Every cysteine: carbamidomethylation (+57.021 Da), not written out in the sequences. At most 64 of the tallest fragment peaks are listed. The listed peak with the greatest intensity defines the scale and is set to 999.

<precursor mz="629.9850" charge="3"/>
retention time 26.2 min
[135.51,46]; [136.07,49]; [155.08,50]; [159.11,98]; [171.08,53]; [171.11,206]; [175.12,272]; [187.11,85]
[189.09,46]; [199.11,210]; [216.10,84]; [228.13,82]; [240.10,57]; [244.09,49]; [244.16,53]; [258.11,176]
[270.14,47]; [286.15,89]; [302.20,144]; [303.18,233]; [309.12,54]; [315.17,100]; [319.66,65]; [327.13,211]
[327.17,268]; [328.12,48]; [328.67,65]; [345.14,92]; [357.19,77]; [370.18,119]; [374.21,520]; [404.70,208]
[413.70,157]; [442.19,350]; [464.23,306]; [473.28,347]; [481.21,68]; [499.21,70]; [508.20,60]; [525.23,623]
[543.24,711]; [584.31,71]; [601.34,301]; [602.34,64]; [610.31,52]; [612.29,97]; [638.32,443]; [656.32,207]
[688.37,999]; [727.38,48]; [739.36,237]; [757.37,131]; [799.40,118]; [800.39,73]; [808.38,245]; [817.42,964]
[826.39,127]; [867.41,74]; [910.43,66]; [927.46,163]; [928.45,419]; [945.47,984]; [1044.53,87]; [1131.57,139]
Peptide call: [Delta:H(2)C(2)]-TAQDTLTSVQESQVAQR
How sure: good
Not ruled out: none in contention
Matched intensity: 83%
Cleavages seen: 15 of 16
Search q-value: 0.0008
Source protein: Apolipoprotein C-III (APOC3, A0A452S109)
Neutral mass: 1886.933 Da
Order taken from the database: T1-A2
Annotated peaks: 159.11 [int. SV-28], 171.08 [int. TS-18], 171.11 [a2], 175.12 [y1], 187.11 [int. SV], 189.09 [int. TS], 199.11 [b2], 216.10 [int. SQ], 228.13 [int. VQ], 240.10 [int. QE-18], 244.09 [int. QD], 258.11 [int. QE], 286.15 [y2-17], 303.18 [y2], 315.17 [int. SVQ], 327.17 [b3], 345.14 [int. QDT], 357.19 [y3-17], 374.21 [y3], 442.19 [b4], 464.23 [y8-18(2+)], 473.28 [y4], 525.23 [b5-18], 543.24 [b5], 584.31 [y5-17], 601.34 [y5], 638.32 [b6-18], 656.32 [b6], 688.37 [y6], 739.36 [b7-18], 757.37 [b7], 799.40 [y7-18], 800.39 [y7-17], 817.42 [y7], 826.39 [b8-18], 927.46 [y8-18], 928.45 [y8-17], 945.47 [y8], 1044.53 [y9], 1131.57 [y10]

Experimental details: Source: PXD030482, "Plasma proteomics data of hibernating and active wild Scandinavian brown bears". The sample originates from Ursus arctos arctos. Recorded for this sample: material: blood plasma (EDTA); extract: 50K MWCO filter permeate. Protease: trypsin. The mass spectrometer used was Q Exactive HF, with HCD as the fragmentation method.